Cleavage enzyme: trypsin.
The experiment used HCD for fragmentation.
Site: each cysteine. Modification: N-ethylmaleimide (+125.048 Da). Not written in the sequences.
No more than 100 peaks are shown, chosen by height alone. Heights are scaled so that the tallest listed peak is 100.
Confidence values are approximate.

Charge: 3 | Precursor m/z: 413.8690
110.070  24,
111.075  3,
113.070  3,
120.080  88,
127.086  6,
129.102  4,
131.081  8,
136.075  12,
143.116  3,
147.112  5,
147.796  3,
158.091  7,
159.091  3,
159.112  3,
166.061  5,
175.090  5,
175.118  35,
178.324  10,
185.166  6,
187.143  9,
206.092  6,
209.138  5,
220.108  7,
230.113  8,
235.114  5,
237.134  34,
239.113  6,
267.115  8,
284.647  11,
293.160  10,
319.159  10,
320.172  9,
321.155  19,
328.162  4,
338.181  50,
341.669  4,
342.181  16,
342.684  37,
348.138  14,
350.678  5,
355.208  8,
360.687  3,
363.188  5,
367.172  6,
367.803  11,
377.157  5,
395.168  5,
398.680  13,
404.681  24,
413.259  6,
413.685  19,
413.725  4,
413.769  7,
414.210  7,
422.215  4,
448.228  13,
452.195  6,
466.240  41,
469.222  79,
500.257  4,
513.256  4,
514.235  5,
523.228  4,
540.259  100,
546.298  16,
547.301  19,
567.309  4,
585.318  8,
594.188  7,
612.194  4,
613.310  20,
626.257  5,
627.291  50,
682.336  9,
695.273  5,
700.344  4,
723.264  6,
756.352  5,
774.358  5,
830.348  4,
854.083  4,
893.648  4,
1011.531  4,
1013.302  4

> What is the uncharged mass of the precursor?
First m/z − 1.00728, then × 3: 1238.585 Da.

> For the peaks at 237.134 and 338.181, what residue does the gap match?
The gap amounts to 101.047; the matching residue is threonine (T) at residue mass 101.048.

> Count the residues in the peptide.
Residues: 10.

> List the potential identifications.
VHTQFSAMYR (confidence 0.98)

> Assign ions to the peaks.
immonium H: 110.070
immonium H isotope: 111.075
immonium F: 120.080
immonium Y: 136.075
y1-NH3: 158.091
y1: 175.118
a2: 209.138
int. TQ: 230.113
y3²⁺: 235.114
b2: 237.134
int. HT: 239.113
b3-H2O: 320.172
y2-NH3: 321.155
b3: 338.181
b6-H2O²⁺: 341.669
b6²⁺: 350.678
int. HTQ: 367.172
b4-H2O: 448.228
y3-NH3: 452.195
b4: 466.240
y3: 469.222
y4-NH3: 523.228
y4: 540.259
b5: 613.310
y5: 627.291
b6-H2O: 682.336
b6: 700.344
y6-H2O: 756.352
y6: 774.358

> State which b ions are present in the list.
b2, b3, b4, b5 and b6.

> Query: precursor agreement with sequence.
Theoretical m/z 413.8695; mass error -1.2 ppm.

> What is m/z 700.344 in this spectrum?
m/z 700.344 is identified as b6, representing the first 6 residues (VHTQFS), charge 1+.

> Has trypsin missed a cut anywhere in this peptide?
No, none.